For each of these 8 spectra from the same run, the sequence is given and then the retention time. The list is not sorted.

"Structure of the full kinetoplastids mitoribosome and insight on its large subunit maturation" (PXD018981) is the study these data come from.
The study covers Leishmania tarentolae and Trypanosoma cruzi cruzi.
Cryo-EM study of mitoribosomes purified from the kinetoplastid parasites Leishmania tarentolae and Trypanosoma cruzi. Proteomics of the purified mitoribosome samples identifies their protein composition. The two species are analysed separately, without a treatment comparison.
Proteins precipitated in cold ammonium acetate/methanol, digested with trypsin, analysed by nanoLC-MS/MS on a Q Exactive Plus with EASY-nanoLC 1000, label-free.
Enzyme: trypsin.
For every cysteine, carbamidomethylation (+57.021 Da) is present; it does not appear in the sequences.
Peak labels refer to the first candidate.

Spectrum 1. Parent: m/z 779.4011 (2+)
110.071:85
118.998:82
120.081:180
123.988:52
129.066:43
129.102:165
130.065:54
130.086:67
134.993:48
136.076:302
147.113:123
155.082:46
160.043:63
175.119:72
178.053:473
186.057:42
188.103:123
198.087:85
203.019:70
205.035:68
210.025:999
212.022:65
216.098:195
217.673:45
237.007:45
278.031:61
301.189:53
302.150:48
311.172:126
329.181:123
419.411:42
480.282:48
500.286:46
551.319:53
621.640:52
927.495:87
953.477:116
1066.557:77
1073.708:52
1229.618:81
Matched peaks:
- y1-H2O, 129.102
- y1-NH3, 130.086
- immonium Y, 136.076
- y1, 147.113
- a2, 188.103
- b2-H2O, 198.087
- b2, 216.098
- a3, 301.189
- b3-H2O, 311.172
- b3, 329.181
- y4, 480.282
- y5, 551.319
- y8, 953.477
- y9, 1066.557
- y10, 1229.618
Hits:
1) NTLYLSEWAYAVK | 99%
RT: 131.8 min

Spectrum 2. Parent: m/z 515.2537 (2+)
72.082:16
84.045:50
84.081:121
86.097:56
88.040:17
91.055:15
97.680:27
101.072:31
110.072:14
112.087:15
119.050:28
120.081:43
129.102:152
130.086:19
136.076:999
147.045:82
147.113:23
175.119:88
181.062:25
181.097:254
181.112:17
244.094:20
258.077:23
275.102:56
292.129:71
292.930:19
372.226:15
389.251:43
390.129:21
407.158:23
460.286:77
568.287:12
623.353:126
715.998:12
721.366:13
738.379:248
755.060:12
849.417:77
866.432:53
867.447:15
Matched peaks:
- immonium Q-NH3, 84.045
- immonium L/I, 86.097
- immonium D, 88.040
- immonium Q, 101.072
- immonium R-NH3, 112.087
- immonium Y, 136.076
- y1, 175.119
- int. QD, 244.094
- b2-NH3, 275.102
- b2, 292.129
- y3-NH3, 372.226
- y3, 389.251
- b3-NH3, 390.129
- b3, 407.158
- y4, 460.286
- y5, 623.353
- y6, 738.379
- y7-NH3, 849.417
- y7, 866.432
Hits:
1) YQDYATLR | 99%
RT: 65.1 min

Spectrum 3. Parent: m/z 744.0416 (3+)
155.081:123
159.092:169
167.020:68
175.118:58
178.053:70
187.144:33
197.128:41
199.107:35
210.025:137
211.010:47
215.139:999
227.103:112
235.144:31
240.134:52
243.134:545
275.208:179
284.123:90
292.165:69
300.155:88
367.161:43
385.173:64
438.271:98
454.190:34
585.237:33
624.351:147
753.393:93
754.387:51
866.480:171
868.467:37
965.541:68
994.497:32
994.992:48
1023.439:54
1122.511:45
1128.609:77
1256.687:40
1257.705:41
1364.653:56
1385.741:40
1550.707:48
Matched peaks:
- int. GP, 155.081
- immonium W, 159.092
- int. PE-CO, 199.107
- a2, 215.139
- int. PE, 227.103
- b2, 243.134
- y2, 275.208
- int. EGP, 284.123
- int. KY, 292.165
- b3, 300.155
- int. GPET, 385.173
- y3, 438.271
- y4, 624.351
- y5, 753.393
- y6, 866.480
- y7, 965.541
- y16 2+, 994.497
- y16 2+ M+1, 994.992
- y8, 1128.609
- b12, 1364.653
- y10, 1385.741
Hits:
1) LEGPETSMEKYVLEWYKK | 99%
RT: 131.8 min

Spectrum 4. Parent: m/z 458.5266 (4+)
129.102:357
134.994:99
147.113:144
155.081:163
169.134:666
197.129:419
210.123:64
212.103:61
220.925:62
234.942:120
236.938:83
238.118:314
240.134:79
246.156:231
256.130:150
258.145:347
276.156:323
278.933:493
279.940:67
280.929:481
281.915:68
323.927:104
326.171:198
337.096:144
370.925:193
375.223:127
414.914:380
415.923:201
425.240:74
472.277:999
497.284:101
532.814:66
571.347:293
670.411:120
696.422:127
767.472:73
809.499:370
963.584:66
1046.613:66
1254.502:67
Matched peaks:
- y1-H2O, 129.102
- y1, 147.113
- int. PGT-H2O, 238.118
- int. PGT, 256.130
- y2-H2O, 258.145
- y2, 276.156
- int. PVE, 326.171
- y3, 375.223
- int. VPVE, 425.240
- y4, 472.277
- int. LFHV, 497.284
- b10 2+, 532.814
- y5, 571.347
- y6, 670.411
- b6, 696.422
- y7, 767.472
- b7, 809.499
- b9, 963.584
- b10-H2O, 1046.613
Hits:
1) AKLFHVIPGTPVVPVEK | 99%
RT: 99.8 min

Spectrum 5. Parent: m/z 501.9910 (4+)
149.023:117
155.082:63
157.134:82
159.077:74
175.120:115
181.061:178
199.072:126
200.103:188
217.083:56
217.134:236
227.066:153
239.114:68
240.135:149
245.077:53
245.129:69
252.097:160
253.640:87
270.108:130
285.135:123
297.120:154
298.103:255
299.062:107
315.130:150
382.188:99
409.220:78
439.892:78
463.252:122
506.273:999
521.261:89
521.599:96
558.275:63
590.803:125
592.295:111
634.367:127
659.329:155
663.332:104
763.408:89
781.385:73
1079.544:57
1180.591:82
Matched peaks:
- y1, 175.120
- int. AQ, 200.103
- a2, 217.083
- b2-H2O, 227.066
- int. HT, 239.114
- b2, 245.077
- y4-NH3 2+, 245.129
- y4 2+, 253.640
- int. FH, 285.135
- b3-H2O, 298.103
- int. DAQ, 315.130
- int. PFH, 382.188
- y3, 409.220
- y11 3+, 439.892
- y4, 506.273
- y13 3+, 521.261
- y13 3+ M+1, 521.599
- y10 2+, 590.803
- y5, 634.367
- y11 2+, 659.329
- y6, 763.408
- y13 2+, 781.385
- y9, 1079.544
- y10, 1180.591
Hits:
1) EDAQPFHTTSQEKPAYR | 99%
RT: 52.7 min

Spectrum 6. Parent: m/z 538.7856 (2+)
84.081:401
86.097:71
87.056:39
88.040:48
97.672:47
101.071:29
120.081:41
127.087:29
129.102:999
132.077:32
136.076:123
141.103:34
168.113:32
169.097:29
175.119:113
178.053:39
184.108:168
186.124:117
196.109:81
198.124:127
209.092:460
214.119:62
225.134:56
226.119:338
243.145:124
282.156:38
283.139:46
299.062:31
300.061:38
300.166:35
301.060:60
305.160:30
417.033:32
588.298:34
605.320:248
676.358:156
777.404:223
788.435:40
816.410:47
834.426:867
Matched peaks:
- immonium K-NH3, 84.081
- a1, 87.056
- immonium F, 120.081
- int. AP-CO, 141.103
- int. AP, 169.097
- y1, 175.119
- int. KG, 186.124
- b2-H2O, 225.134
- b2-NH3, 226.119
- b2, 243.145
- b3-H2O, 282.156
- b3-NH3, 283.139
- b3, 300.166
- y2-NH3, 305.160
- y4-NH3, 588.298
- y4, 605.320
- y5, 676.358
- y6, 777.404
- y7-H2O, 816.410
- y7, 834.426
Hits:
1) NKGTAPWFR | 99%
RT: 62.9 min

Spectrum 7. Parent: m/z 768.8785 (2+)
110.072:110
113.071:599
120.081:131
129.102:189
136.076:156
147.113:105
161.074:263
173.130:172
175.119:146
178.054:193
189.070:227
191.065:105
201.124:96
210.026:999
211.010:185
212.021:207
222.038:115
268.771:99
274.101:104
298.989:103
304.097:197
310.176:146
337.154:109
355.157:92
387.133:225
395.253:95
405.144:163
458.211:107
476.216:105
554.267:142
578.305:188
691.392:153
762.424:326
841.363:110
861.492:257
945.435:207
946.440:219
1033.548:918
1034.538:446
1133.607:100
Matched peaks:
- immonium F, 120.081
- a2, 161.074
- y1, 175.119
- b2, 189.070
- b3, 304.097
- b4-H2O, 387.133
- b4, 405.144
- y4, 578.305
- y5, 691.392
- y6, 762.424
- y7, 861.492
- y9, 1033.548
Hits:
1) MGDTVGDVAIQQFR | 99%
RT: 108.4 min

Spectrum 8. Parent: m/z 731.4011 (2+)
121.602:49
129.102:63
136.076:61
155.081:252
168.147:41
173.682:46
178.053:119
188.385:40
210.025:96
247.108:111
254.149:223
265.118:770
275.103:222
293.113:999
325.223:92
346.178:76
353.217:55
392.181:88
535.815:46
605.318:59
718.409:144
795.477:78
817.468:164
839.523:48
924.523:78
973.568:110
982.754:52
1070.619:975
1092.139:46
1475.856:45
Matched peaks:
- y1-H2O, 129.102
- immonium Y, 136.076
- int. PG, 155.081
- int. VPG, 254.149
- a2, 265.118
- b2-H2O, 275.103
- b2, 293.113
- int. VPGV, 353.217
- b3, 392.181
- y10 2+, 535.815
- y6, 718.409
- y9, 973.568
- y10, 1070.619
Hits:
1) EYVPGVVLNSKEK | 99%
RT: 71.2 min